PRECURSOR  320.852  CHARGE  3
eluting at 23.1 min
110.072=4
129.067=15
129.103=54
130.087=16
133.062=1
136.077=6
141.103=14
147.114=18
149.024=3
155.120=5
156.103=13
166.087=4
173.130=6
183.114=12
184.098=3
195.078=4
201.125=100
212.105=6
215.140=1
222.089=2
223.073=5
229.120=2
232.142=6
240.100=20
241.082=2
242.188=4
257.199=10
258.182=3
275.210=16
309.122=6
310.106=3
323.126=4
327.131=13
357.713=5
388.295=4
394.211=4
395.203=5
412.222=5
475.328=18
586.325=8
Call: EVQESLKK
Chance of being right: 70%
Also possible: EAEDKIKK, 20%
The evidence is split between these peptides.
Observed mass: 959.534 Da
Peak labels for the leading candidate:
110.072=4 [?]
129.067=15 [?]
129.103=54 [y1-H2O]
130.087=16 [y1-NH3]
133.062=1 [?]
136.077=6 [?]
141.103=14 [?]
147.114=18 [y1]
149.024=3 [?]
155.120=5 [?]
156.103=13 [?]
166.087=4 [?]
173.130=6 [?]
183.114=12 [?]
184.098=3 [?]
195.078=4 [?]
201.125=100 [a2]
212.105=6 [?]
215.140=1 [?]
222.089=2 [?]
223.073=5 [?]
229.120=2 [b2]
232.142=6 [?]
240.100=20 [?]
241.082=2 [?]
242.188=4 [int LK]
257.199=10 [y2-H2O]
258.182=3 [y2-NH3]
275.210=16 [y2]
309.122=6 [?]
310.106=3 [?]
323.126=4 [?]
327.131=13 [?]
357.713=5 [y6-H2O(2+)]
388.295=4 [y3]
394.211=4 [?]
395.203=5 [?]
412.222=5 [?]
475.328=18 [y4]
586.325=8 [?]

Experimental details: This one is from Homo sapiens. Digestion: trypsin. Peptide fragmentation: HCD.